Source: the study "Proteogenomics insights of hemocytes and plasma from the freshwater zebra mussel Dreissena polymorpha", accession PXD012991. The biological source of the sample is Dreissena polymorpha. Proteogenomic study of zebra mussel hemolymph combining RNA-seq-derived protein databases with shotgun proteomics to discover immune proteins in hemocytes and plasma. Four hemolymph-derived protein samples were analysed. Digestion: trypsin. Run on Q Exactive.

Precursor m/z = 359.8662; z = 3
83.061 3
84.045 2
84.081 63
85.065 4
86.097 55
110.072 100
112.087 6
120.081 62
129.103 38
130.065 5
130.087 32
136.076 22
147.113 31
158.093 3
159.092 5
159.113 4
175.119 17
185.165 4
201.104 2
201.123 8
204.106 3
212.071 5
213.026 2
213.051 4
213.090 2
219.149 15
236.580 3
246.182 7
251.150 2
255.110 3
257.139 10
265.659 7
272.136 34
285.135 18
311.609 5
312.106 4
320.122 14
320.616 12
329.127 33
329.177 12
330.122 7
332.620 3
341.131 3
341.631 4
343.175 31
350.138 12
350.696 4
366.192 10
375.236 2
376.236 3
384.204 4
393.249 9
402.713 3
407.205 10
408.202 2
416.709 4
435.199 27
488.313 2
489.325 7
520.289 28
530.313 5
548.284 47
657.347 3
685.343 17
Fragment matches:
  147.113 y(1) +K
  246.182 y(2) +V
  393.249 y(3) +F
  530.313 y(4) +H
  265.659 y(4) 2+
  272.136 b(2) +RD
  435.199 b(3) +Y
  548.284 b(4) +L
  685.343 b(5) +H
  343.175 b(5) 2+
  416.709 b(6) 2+ +F
  129.103 y(1)-H2O
  130.087 y(1)-NH3
  255.110 b(2)-NH3
  407.205 a(3)
  520.289 a(4)
  657.347 a(5)
  251.150 int LH
  257.139 int HF-CO
  285.135 int HF
  384.204 int HFV
  84.081 imm(K-NH3)
  86.097 imm(L/I)
  110.072 imm(H)
  112.087 imm(R-NH3)
  120.081 imm(F)
  136.076 imm(Y)
ID: RDYLHFVK
Match confidence: 0.99
Modified residues: none | Chemical formula: C51H76N14O12 | Monoisotopic mass: 1076.5767 Da | Stretches of unproven order: R1-D2